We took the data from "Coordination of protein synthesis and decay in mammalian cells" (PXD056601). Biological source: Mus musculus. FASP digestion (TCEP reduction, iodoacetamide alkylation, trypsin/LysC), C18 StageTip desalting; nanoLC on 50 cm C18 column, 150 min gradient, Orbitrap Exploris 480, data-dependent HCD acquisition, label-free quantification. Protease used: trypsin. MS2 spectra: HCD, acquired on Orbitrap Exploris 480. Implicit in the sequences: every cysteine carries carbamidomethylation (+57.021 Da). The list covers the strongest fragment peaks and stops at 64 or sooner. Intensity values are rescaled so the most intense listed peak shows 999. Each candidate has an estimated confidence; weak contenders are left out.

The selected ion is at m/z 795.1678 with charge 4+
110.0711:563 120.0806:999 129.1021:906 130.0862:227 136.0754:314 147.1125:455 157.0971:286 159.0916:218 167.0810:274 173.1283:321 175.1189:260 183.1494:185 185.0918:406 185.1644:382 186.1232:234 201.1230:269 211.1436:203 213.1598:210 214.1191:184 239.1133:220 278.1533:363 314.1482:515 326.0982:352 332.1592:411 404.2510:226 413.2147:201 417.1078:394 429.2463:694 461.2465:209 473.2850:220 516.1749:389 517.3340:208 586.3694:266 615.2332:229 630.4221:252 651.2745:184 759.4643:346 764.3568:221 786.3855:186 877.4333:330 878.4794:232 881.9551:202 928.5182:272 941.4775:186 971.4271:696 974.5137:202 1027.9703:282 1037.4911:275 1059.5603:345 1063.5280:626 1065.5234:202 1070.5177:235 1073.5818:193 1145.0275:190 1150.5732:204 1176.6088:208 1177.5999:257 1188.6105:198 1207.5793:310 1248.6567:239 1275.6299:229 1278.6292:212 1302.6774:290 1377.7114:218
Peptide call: LVENHLDSEIQKLDQIGEDELELLKEK (90%)
Mods: none
Chemical formula: C138H229N35O50
Matched intensity: 25%
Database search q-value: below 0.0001
Precursor neutral mass: 3176.642 Da
Stretches of unproven order: L1-V2, E3-E9, K12-Q15, G17-L21, K25-E26
Interpreted peaks: 110.0711 is H immonium, 129.1021 is y1-H2O, 130.0862 is y1-NH3, 147.1125 is y1, 185.1644 is a2, 213.1598 is b2, 404.2510 is y3, 517.3340 is y4, 630.4221 is y5, 759.4643 is y6, 881.9551 is b15++, 1037.4911 is b9, 1150.5732 is b10, 1278.6292 is b11, 1302.6774 is y11
Further peaks fit a co-eluting peptide: SLNSEMDNILANLR, charge 2, m/z 795.40; its peaks: 175.1189 is y1, 201.1230 is b2, 473.2850 is y4, 586.3694 is y5, 928.5182 is y8, 1059.5603 is y9, 1188.6105 is y10, 1275.6299 is y11